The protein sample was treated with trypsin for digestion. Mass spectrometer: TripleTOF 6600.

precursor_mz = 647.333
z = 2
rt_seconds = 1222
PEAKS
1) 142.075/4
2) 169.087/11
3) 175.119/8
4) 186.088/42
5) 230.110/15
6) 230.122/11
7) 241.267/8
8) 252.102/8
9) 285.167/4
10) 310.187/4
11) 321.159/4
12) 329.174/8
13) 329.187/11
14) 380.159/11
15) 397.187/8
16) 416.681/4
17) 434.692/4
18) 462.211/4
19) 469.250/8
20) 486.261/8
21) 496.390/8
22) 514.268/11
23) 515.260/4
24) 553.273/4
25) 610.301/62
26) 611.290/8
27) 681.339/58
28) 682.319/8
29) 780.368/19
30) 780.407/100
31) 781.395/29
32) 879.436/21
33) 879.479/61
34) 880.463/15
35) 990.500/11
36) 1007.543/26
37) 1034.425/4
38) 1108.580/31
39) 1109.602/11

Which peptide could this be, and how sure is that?
GQTQVVAGTNYR
How sure: 99%
Not ruled out: none close

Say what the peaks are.
ion	m/z
y1	175.119
y4	553.273
y5	610.301
y6	681.339
y7	780.407
y8	879.479
y9	1007.543
y10	1108.580
b2	186.088
b5	514.268
y2-NH3	321.159
y9-NH3	990.500
b4-H2O	397.187
internal TQV	329.187

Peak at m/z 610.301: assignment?
The peak at m/z 610.301 is y5: the last 5 residues (GTNYR), charge 1+.

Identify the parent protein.
Cystatin domain-containing protein (VitviT2T_014719, A0ABY9CKL2), residues 67 to 78.

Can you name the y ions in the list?
y1, y4, y5, y6, y7, y8, y9 and y10.